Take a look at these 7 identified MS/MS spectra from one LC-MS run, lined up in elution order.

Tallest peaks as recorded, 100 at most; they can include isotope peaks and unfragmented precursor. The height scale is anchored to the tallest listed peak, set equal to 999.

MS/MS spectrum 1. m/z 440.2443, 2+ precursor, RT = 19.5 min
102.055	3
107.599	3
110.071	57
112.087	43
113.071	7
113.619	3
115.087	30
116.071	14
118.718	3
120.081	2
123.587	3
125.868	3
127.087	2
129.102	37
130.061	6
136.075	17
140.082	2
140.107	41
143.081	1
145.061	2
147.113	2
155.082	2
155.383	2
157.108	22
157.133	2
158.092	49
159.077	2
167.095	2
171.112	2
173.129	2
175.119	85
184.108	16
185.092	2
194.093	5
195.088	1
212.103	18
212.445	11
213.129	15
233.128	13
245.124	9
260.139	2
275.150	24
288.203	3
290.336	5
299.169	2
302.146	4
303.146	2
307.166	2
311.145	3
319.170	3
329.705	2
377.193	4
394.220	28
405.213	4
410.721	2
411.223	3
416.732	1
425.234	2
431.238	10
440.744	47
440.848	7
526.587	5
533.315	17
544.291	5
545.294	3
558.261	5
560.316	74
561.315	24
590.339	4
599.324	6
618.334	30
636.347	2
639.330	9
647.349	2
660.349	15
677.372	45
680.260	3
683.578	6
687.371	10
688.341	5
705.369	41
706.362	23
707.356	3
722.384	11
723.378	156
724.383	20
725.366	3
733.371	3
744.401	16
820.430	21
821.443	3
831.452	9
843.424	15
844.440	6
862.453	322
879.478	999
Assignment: RYGK[Propionyl]GSR (probable)
Labelled peaks:
* 112.087 = R-NH3 immonium
* 136.075 = Y immonium
* 157.108 = y1-H2O
* 158.092 = y1-NH3
* 175.119 = y1
* 245.124 = y2-NH3
* 299.169 = int(GK[Propionyl]G)
* 302.146 = y3-NH3
* 303.146 = y3-NH3 iso1
* 319.170 = y3
* 377.193 = b3
* 405.213 = int(YGK[Propionyl])
* 431.238 = precursor-H2O++
* 544.291 = b4-NH3
* 545.294 = b4-NH3 iso1
* 560.316 = y5
* 561.315 = y5 iso1
* 590.339 = a5
* 618.334 = b5
* 677.372 = a6
* 688.341 = b6-NH3
* 705.369 = b6
* 723.378 = y6
* 724.383 = y6 iso1
* 879.478 = precursor

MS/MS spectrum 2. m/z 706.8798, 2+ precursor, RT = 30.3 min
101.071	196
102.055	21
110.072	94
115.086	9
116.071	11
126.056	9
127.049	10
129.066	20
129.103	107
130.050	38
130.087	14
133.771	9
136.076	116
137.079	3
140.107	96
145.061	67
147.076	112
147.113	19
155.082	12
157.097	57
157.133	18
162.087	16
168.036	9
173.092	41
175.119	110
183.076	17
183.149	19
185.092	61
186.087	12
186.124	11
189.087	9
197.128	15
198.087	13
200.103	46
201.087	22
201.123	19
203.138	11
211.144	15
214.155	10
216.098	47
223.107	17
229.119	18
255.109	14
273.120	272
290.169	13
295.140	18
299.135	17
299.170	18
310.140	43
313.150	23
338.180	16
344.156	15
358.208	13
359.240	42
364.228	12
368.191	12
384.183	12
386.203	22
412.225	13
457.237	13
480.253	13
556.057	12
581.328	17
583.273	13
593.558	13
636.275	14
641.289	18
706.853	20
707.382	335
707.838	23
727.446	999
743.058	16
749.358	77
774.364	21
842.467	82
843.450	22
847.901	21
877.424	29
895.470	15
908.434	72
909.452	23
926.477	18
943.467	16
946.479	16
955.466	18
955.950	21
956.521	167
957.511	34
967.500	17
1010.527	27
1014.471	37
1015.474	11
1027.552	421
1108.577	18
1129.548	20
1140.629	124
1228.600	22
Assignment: SGQIANDPSK[Propionyl]K[Propionyl]R (probable)
Labelled peaks:
* 101.071 = Q immonium
* 127.049 = b2-H2O
* 145.061 = b2
* 157.097 = int(PS-CO)
* 175.119 = y1
* 185.092 = int(PS)
* 186.087 = int(GQ)
* 255.109 = b3-H2O
* 273.120 = b3
* 299.170 = int(GQI)
* 358.208 = a4
* 359.240 = y2
* 368.191 = b4-H2O
* 386.203 = b4
* 457.237 = b5
* 727.446 = y5
* 842.467 = y6
* 956.521 = y7
* 1010.527 = y8-NH3
* 1027.552 = y8
* 1140.629 = y9

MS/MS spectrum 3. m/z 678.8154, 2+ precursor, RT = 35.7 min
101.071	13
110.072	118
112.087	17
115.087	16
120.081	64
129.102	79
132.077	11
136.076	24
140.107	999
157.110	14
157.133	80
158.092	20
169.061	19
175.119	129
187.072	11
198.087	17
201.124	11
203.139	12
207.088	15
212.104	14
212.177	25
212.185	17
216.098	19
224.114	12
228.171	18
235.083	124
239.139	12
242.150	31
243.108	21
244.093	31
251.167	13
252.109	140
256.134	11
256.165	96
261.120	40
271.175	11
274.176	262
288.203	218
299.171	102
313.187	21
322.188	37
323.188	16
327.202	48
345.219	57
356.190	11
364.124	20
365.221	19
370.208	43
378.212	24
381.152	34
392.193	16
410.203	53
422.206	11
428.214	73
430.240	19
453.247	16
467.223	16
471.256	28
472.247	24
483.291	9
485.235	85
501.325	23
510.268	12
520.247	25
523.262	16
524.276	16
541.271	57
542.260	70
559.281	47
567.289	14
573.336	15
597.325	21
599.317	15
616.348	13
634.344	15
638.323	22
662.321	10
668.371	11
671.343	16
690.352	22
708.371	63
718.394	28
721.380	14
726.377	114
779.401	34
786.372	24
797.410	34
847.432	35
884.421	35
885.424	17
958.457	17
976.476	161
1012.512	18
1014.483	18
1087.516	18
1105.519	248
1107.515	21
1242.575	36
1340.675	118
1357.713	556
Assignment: NHEEEMK[Propionyl]DLR (probable)
Labelled peaks:
* 110.072 = H immonium
* 112.087 = R-NH3 immonium
* 157.110 = y1-H2O
* 158.092 = y1-NH3
* 175.119 = y1
* 224.114 = a2
* 235.083 = b2-NH3
* 252.109 = b2
* 271.175 = y2-NH3
* 288.203 = y2
* 364.124 = b3-NH3
* 381.152 = b3
* 718.394 = y5
* 847.432 = y6
* 958.457 = y7-H2O
* 976.476 = y7
* 1087.516 = y8-H2O
* 1105.519 = y8
* 1242.575 = y9

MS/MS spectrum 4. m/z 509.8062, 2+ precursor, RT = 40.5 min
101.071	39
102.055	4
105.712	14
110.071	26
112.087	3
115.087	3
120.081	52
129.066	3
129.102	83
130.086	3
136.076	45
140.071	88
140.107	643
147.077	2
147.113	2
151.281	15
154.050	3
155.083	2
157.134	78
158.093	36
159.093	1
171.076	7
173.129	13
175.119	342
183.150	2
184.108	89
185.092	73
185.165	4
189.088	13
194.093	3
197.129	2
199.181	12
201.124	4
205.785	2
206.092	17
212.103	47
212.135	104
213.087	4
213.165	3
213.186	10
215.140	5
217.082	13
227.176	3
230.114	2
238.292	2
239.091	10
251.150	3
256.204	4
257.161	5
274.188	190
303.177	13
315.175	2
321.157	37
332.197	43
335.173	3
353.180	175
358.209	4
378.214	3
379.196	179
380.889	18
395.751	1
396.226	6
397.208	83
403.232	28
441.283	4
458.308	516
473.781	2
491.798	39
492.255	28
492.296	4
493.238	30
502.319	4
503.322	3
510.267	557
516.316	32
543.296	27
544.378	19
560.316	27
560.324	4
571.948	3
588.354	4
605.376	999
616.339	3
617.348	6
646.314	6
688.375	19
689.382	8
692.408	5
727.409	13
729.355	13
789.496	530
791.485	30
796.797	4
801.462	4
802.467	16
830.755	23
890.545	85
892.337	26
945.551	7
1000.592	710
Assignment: QTK[Propionyl]FK[Propionyl]VR (probable)
Labelled peaks:
* 101.071 = a1
* 112.087 = R-NH3 immonium
* 120.081 = F immonium
* 158.093 = y1-NH3
* 175.119 = y1
* 212.103 = b2-H2O
* 213.087 = b2-NH3
* 230.114 = b2
* 257.161 = y2-NH3
* 274.188 = y2
* 332.197 = int(K[Propionyl]F)
* 396.226 = b3-H2O
* 397.208 = b3-NH3
* 441.283 = y3-NH3
* 458.308 = y3
* 516.316 = int(K[Propionyl]FK[Propionyl])
* 543.296 = b4-H2O
* 588.354 = y4-NH3
* 605.376 = y4
* 727.409 = b5-H2O
* 789.496 = y5
* 890.545 = y6

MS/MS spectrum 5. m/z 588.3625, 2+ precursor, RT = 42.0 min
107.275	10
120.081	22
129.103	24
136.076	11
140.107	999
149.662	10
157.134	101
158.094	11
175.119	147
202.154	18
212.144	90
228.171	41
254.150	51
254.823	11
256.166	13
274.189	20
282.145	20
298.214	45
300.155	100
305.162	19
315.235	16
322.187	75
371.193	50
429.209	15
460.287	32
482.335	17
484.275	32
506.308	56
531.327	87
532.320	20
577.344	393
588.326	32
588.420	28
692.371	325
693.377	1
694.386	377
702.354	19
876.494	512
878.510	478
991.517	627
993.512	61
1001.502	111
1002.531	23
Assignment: IK[Propionyl]K[Propionyl]YASVVR (probable)
Labelled peaks:
* 136.076 = Y immonium
* 158.094 = y1-NH3
* 175.119 = y1
* 274.189 = y2
* 298.214 = b2
* 460.287 = y4
* 482.335 = b3
* 531.327 = y5
* 694.386 = y6
* 878.510 = y7

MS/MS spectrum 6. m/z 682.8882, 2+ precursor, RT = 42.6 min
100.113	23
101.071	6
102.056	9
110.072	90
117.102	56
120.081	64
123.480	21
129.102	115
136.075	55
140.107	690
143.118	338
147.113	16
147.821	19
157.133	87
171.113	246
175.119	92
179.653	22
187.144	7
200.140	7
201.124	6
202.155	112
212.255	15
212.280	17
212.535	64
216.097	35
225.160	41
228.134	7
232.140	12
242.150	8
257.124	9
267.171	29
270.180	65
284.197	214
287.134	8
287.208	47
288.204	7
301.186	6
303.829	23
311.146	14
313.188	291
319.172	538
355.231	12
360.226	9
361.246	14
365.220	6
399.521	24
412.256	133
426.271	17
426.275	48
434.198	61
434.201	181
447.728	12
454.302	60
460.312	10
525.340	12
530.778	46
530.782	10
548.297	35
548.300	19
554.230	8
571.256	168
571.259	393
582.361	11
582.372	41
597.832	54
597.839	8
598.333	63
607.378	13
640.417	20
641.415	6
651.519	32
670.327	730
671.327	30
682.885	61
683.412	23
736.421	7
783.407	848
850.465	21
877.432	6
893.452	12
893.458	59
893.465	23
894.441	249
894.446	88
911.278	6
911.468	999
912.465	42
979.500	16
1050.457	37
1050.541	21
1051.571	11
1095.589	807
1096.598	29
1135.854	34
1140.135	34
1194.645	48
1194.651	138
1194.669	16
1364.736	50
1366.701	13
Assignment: GIVK[Propionyl]QIVHDSGR (probable)
Labelled peaks:
* 101.071 = Q immonium
* 110.072 = H immonium
* 143.118 = a2
* 171.113 = b2
* 175.119 = y1
* 232.140 = y2
* 242.150 = int(QI)
* 270.180 = b3
* 284.197 = int(VK[Propionyl])
* 313.188 = int(K[Propionyl]Q)
* 319.172 = y3
* 412.256 = int(VK[Propionyl]Q)
* 426.271 = int(K[Propionyl]QI)
* 434.201 = y4
* 447.728 = y8-NH3++
* 454.302 = b4
* 525.340 = int(IVK[Propionyl]Q)
* 548.300 = y9++
* 554.230 = y5-NH3
* 571.259 = y5
* 582.361 = b5
* 597.832 = y10++
* 598.333 = y10++ iso1
* 670.327 = y6
* 671.327 = y6 iso1
* 682.885 = precursor++
* 783.407 = y7
* 893.458 = y8-H2O
* 894.441 = y8-NH3
* 911.468 = y8
* 912.465 = y8 iso1
* 1095.589 = y9
* 1096.598 = y9 iso1
* 1194.651 = y10

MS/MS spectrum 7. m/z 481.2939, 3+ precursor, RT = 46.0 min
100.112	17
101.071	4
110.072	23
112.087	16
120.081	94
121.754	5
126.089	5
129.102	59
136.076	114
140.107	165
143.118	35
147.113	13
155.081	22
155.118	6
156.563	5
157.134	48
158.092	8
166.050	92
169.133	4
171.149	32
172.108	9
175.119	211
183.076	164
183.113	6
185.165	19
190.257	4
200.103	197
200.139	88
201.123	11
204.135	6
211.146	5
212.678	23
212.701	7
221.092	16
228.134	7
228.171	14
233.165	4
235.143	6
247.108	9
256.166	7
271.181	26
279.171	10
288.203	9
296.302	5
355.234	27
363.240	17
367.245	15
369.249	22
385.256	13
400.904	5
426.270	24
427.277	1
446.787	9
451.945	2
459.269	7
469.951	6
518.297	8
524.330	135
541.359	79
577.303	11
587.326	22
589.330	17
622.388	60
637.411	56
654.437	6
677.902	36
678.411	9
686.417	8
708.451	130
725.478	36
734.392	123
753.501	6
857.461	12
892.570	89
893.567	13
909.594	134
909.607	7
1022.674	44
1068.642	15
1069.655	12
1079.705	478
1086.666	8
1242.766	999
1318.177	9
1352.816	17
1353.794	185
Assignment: AQYGIK[Propionyl]ALPIRR (probable)
Labelled peaks:
* 101.071 = Q immonium
* 112.087 = R-NH3 immonium
* 136.076 = Y immonium
* 158.092 = y1-NH3
* 172.108 = a2
* 175.119 = y1
* 183.076 = b2-NH3
* 200.103 = b2
* 211.146 = int(LP)
* 221.092 = int(YG)
* 228.171 = int(K[Propionyl]A-CO)
* 256.166 = int(K[Propionyl]A)
* 271.181 = y4++
* 355.234 = int(GIK[Propionyl])
* 363.240 = y6++
* 367.245 = int(PIR)
* 369.249 = int(IK[Propionyl]A)
* 426.270 = int(GIK[Propionyl]A)
* 427.277 = int(GIK[Propionyl]A) iso1
* 446.787 = y7-NH3++
* 518.297 = int(YGIK[Propionyl])
* 524.330 = y4-NH3
* 541.359 = y4
* 637.411 = y5-NH3
* 654.437 = y5
* 708.451 = y6-NH3
* 725.478 = y6
* 892.570 = y7-NH3
* 893.567 = y7-NH3 iso1
* 909.594 = y7
* 1022.674 = y8
* 1079.705 = y9
* 1242.766 = y10
* 1353.794 = y11-NH3

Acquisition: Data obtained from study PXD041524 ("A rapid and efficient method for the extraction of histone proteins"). The sample is from Saccharomyces cerevisiae. The study develops a filter-aided sample preparation method using acidified ethanol to extract histones from yeast and mammalian cells, aiming to preserve histone integrity and prevent H3 N-terminal clipping. Histone modifications are then profiled by LC-MS/MS, including in fungal clinical isolates available in small amounts. For digestion, trypsin was used. Spectrometer: Q Exactive HF.